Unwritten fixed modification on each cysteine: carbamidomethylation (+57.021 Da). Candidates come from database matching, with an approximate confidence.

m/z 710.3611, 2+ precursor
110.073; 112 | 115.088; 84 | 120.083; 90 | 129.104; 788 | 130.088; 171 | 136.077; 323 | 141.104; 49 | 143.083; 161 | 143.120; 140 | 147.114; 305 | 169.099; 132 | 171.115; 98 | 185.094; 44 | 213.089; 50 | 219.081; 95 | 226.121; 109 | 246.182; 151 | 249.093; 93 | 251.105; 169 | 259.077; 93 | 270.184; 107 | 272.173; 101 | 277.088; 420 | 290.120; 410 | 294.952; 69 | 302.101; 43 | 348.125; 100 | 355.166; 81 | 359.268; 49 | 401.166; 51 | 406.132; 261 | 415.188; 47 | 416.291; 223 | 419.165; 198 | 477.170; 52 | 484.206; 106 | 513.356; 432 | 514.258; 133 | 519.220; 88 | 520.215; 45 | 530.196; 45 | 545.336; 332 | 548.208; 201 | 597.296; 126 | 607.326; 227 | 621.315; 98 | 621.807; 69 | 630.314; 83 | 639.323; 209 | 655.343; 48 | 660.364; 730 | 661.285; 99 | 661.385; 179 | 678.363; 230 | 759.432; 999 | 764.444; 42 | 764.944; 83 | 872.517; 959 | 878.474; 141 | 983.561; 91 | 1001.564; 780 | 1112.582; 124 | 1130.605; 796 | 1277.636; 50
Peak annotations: 147.114 y1 +K; 246.182 y2 +V; 359.268 y3 +L; 416.291 y4 +G; 545.336 y5 +E; 660.364 y6 +D; 759.432 y7 +V; 872.517 y8 +L; 1001.564 y9 +E; 1130.605 y10 +E; 1277.636 y11 +M[Oxidation]; 639.323 y11++; 143.083 b2 +AA; 290.120 b3 +M[Oxidation]; 419.165 b4 +E; 548.208 b5 +E; 661.285 b6 +L; 129.104 y1-H2O; 130.088 y1-NH3; 983.561 y9-H2O; 1112.582 y10-H2O; 607.326 y11-CH4SO++; 630.314 y11-H2O++; 226.121 b3-CH4SO; 355.166 b4-CH4SO; 484.206 b5-CH4SO; 530.196 b5-H2O; 597.296 b6-CH4SO; 115.088 a2; 520.215 a5; 678.363 parent-CH4SO++; 143.120 internal GL-CO; 171.115 internal GL; 219.081 internal AM[Oxidation]; 249.093 internal M[Oxidation]E-CO; 259.077 internal M[Oxidation]E-H2O; 270.184 internal GLV; 277.088 internal M[Oxidation]E; 302.101 internal DEG; 348.125 internal AM[Oxidation]E; 406.132 internal M[Oxidation]EE; 415.188 internal DEGL; 477.170 internal AM[Oxidation]EE; 519.220 internal M[Oxidation]EEL
Sequence: AAM[Oxidation]EELVDEGLVK [99%]
Modifications: oxidation on M3
Monoisotopic mass: 1418.6963 Da
Bonds covered: 11 of 12
Organism: Homo sapiens
Observed mass: 1418.708 Da

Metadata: organism=Homo sapiens. Fragmentation method: HCD.